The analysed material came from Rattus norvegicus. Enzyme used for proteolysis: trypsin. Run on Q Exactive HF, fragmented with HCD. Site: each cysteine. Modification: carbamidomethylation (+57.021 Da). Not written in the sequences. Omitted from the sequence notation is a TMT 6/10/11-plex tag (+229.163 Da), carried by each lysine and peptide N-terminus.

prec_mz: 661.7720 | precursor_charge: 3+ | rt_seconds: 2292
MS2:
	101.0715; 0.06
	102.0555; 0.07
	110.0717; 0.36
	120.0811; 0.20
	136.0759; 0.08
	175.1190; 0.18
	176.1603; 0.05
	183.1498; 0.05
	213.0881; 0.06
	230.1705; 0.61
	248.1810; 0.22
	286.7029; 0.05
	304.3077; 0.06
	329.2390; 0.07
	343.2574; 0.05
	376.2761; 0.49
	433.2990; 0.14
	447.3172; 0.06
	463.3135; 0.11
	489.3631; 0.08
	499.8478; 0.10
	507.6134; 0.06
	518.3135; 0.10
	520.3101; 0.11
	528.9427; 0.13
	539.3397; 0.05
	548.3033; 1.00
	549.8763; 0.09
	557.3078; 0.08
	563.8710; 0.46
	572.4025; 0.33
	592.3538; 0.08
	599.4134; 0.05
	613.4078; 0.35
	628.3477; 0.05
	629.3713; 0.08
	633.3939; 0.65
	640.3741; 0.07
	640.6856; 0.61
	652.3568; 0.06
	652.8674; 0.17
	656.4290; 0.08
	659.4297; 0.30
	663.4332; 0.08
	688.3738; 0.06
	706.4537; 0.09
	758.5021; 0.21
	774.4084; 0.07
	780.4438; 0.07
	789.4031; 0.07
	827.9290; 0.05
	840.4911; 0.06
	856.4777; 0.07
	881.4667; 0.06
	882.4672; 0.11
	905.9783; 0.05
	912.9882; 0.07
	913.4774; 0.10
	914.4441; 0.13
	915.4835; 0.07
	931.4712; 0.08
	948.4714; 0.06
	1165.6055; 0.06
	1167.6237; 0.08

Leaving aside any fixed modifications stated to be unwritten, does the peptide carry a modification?
None.

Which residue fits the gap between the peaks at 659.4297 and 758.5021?
A residue mass of 99.0684, that of valine (V), matches the observed gap of 99.0724.

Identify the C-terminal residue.
Lysine, i.e. K.

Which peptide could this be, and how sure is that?
KLLGQQVVSPVK (99%)

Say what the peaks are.
376.2761: y1
572.4025: y3
286.7029: y3^2+
659.4297: y4
758.5021: y5
499.8478: b5^2+
563.8710: b6^2+
613.4078: b7^2+
706.4537: b9^2+
633.3939: y10-18^2+
101.0715: imm Q
230.1705: intact tag

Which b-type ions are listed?
b5, b6, b7 and b9.

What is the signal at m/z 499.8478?
The peak at m/z 499.8478 belongs to b5^2+, i.e. the first 5 residues (KLLGQ), charge 2+.

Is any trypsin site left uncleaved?
Cleavage did not occur after K1; the total is 1.